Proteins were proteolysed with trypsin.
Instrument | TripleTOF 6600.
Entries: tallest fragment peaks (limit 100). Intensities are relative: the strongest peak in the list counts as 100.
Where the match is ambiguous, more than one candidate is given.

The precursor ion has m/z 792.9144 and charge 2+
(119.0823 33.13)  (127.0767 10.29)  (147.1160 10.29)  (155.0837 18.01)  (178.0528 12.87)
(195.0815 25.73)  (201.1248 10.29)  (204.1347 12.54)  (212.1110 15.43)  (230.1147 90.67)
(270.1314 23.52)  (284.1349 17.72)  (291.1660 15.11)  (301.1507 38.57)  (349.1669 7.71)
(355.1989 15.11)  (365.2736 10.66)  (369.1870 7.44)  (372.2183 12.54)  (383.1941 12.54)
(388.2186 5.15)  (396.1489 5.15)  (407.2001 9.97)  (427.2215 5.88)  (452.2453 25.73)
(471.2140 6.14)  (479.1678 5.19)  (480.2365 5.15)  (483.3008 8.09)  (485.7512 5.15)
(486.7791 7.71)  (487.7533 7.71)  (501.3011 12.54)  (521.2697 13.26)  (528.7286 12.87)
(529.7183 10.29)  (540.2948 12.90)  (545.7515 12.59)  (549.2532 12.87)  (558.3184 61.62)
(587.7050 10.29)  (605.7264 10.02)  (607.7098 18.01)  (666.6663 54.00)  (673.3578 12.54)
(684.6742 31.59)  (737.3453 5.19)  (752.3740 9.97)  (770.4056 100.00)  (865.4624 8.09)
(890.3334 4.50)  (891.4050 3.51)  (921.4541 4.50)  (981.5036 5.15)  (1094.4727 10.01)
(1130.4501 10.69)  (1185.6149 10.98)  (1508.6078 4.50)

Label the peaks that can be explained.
{"204.13": "y2", "291.17": "y3", "501.30": "y5", "558.32": "y6", "673.36": "y7", "770.41": "y8", "1185.61": "y12", "230.11": "b2", "301.15": "b3", "483.30": "y5-H2O", "383.19": "b4-NH3", "355.20": "int(GPLS)"}

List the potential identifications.
TQAVTSNIPDGPLSGK [near certain]

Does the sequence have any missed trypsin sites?
No, none.